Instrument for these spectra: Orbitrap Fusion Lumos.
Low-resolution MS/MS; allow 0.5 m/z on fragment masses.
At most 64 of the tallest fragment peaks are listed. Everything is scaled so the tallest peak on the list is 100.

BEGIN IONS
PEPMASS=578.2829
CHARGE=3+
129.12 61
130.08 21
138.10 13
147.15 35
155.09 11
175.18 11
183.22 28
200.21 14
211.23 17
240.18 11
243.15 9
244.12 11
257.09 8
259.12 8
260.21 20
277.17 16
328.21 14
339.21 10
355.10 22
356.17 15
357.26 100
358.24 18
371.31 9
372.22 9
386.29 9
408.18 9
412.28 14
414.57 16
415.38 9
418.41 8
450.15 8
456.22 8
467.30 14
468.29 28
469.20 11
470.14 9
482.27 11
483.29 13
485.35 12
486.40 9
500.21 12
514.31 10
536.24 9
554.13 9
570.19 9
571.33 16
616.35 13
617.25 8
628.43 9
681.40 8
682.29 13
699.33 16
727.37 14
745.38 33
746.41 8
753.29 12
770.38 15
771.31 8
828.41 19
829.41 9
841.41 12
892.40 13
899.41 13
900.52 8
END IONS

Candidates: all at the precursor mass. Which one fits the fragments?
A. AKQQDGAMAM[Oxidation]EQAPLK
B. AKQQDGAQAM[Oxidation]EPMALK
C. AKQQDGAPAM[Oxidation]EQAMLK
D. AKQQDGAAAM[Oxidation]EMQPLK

AKQQDGAAAM[Oxidation]EMQPLK, listed as D. Matched b and y ion counts: 10 for A, 11 for B, 9 for C and 17 for D.

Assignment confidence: very high
Peak labels: y(1)-H2O at 129.12, y(1) at 147.15, b(2) at 200.21, y(2)-NH3 or y(4)^2 at 243.15, y(2) at 260.21, b(3) at 328.21, y(3)-H2O at 339.21, y(3) at 357.26, y(3)+i at 358.24, b(4) at 456.22, y(4)-H2O at 467.30, y(4)-NH3 at 468.29, y(4)-NH3+i at 469.20, y(8)^2 at 482.27, y(4) at 485.35, b(5) at 571.33, y(5) at 616.35, b(7)-H2O at 681.40, b(7)-NH3 at 682.29, b(7) at 699.33, y(6)-H2O at 727.37, y(6) at 745.38, y(6)+i at 746.41, b(8) at 770.38, b(8)+i at 771.31, b(9) at 841.41, y(7) at 892.40